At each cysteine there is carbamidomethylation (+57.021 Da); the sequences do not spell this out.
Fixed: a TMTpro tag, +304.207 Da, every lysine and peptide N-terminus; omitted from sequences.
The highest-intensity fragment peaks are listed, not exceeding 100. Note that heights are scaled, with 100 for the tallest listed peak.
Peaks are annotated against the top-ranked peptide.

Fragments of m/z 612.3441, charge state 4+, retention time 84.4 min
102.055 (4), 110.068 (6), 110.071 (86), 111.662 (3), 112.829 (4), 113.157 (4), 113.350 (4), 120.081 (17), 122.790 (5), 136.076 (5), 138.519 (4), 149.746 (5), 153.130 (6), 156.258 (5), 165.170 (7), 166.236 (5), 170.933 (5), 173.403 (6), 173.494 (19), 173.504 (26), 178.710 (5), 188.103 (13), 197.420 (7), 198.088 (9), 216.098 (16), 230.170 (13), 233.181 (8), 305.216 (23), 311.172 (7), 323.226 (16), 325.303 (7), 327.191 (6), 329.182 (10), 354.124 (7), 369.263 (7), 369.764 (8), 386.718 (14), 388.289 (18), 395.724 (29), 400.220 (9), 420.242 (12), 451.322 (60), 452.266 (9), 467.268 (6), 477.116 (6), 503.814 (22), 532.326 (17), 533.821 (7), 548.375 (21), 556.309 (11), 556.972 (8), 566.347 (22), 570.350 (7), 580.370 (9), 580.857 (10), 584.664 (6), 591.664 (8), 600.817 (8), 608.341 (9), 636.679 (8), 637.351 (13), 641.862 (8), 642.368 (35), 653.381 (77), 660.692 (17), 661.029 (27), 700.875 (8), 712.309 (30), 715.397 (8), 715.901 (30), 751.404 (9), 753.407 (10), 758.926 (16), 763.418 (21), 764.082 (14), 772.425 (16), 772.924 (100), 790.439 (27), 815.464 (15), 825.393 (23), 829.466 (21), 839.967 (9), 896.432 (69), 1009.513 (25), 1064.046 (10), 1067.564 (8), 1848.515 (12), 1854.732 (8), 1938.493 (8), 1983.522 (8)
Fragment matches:
| m/z | ion |
|---|---|
| 451.322 | y1 |
| 566.347 | y2 |
| 653.381 | y3 |
| 327.191 | y3++ |
| 790.439 | y4 |
| 395.724 | y4++ |
| 452.266 | y5++ |
| 369.263 | b1++ |
| 715.397 | b8++ |
| 772.425 | b9++ |
| 386.718 | y4-H2O++ |
| 763.418 | b9-H2O++ |
| 110.071 | H immonium |
| 120.081 | F immonium |
| 136.076 | Y immonium |
| 305.216 | tag ion |
Putative peptide: KGPNGYGFNLHSDK [confident]
Modified residues: only the fixed ones
Formula: C92[13C]21H175N23[15N]6O30
Calculated mass: 2445.3586 Da
Precursor mass error: -4.6 ppm
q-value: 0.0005
From protein: Na(+)/H(+) exchange regulatory cofactor NHE-RF1 (Nherf1, P70441)
Position in protein: 154-167
Measured neutral mass: 2445.347 Da
Order taken from the database: G2-F8

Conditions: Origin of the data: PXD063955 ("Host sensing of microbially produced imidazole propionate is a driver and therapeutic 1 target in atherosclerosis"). Sample: Mus musculus. Proteins were digested with trypsin. Instrument: Orbitrap Fusion, HCD.